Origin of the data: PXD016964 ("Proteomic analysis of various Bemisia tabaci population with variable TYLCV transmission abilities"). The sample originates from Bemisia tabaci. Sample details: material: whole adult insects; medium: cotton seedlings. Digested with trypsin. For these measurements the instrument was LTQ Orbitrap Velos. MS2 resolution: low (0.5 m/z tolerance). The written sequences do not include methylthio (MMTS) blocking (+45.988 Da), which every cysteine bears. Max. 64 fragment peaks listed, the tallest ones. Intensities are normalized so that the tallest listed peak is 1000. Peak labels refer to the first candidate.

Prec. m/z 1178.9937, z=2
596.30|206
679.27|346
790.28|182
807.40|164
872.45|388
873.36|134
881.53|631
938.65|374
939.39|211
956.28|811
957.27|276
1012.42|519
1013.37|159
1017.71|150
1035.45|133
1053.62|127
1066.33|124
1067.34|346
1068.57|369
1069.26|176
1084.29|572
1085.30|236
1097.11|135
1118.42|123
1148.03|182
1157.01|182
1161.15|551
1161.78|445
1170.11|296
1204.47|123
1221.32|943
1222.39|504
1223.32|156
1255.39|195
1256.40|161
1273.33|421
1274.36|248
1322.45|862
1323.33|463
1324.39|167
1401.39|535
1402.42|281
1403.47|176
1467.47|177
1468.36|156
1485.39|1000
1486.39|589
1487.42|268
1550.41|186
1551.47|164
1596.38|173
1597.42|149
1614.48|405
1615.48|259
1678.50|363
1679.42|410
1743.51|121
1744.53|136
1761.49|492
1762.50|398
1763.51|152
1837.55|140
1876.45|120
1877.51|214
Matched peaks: 679.27 (y7), 807.40 (y8), 956.28 (y9), 1084.29 (y10), 1221.32 (y11), 1322.45 (y12), 1485.39 (y13), 1614.48 (y14), 1761.49 (y15), 881.53 (y15^2), 1876.45 (y16), 938.65 (y16^2), 1012.42 (y17^2), 596.30 (b5), 1035.45 (b8), 1273.33 (b10), 1401.39 (b11), 1550.41 (b12), 1678.50 (b13), 790.28 (y8-NH3), 1066.33 (y10-H2O), 1467.47 (y13-H2O), 1743.51 (y15-H2O), 1118.42 (b9-H2O), 1255.39 (b10-H2O), 872.45 (b7 or y15-H2O^2), 1170.11 (precursor-H2O^2), 957.27 (y9 M+1), 1085.30 (y10 M+1), 1222.39 (y11 M+1), 1256.40 (b10-H2O M+1), 1274.36 (b10 M+1), 1323.33 (y12 M+1), 1402.42 (b11 M+1), 1468.36 (y13-H2O M+1), 1486.39 (y13 M+1), 1551.47 (b12 M+1), 1615.48 (y14 M+1), 1679.42 (b13 M+1), 1744.53 (y15-H2O M+1), 1762.50 (y15 M+1)
Rank 1: YGLFDFEYTHQCQGTSEASK (near certain)
Elemental formula: C103H145N25O35S2 | Error: -2.0 ppm | Cleavages seen: 11 of 19 | Protein match: ADF-H domain-containing protein (BEMITA_LOCUS1067, A0A9P0G1H1) | Residues: 66-85